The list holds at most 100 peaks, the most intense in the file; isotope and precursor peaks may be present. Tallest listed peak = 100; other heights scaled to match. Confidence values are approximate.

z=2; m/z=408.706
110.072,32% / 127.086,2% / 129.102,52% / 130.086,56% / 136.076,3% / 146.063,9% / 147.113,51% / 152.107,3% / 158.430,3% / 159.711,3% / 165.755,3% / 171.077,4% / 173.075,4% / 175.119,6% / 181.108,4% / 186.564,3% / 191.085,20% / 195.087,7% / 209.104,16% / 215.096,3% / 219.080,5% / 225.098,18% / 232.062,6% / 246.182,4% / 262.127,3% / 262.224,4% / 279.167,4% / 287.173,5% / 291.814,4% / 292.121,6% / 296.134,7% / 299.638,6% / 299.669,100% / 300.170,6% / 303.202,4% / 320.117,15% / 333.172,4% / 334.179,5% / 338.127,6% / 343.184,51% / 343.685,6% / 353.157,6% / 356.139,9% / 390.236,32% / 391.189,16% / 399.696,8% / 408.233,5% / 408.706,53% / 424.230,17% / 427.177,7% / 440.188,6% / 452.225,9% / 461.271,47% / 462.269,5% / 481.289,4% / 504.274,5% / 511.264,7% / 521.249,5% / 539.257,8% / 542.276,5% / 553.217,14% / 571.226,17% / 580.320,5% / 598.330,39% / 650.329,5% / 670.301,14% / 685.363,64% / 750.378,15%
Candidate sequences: {"MSHASGVK": 0.99}
Mods: none | Molecular formula: C33H57N11O11S | Monoisotopic mass: 815.3960 Da | Protein's organism: Homo sapiens
What each peak is:
m/z 147.113: y1
m/z 246.182: y2
m/z 303.202: y3
m/z 390.236: y4
m/z 461.271: y5
m/z 598.330: y6
m/z 299.669: y6^2+
m/z 685.363: y7
m/z 343.184: y7^2+
m/z 219.080: b2
m/z 356.139: b3
m/z 427.177: b4
m/z 571.226: b6
m/z 670.301: b7
m/z 129.102: y1-H2O
m/z 130.086: y1-NH3
m/z 580.320: y6-H2O
m/z 334.179: y7-H2O^2+
m/z 338.127: b3-H2O
m/z 553.217: b6-H2O
m/z 191.085: a2
m/z 399.696: p-H2O^2+
m/z 408.706: p^2+
m/z 181.108: int HA-CO
m/z 209.104: int HA
m/z 225.098: int SH
m/z 296.134: int SHA
m/z 353.157: int HASG
m/z 110.072: imm(H)
m/z 300.170: y6^2+ 13C
m/z 343.685: y7^2+ 13C

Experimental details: The sample analysed here came from Homo sapiens. Fragmentation mode: HCD.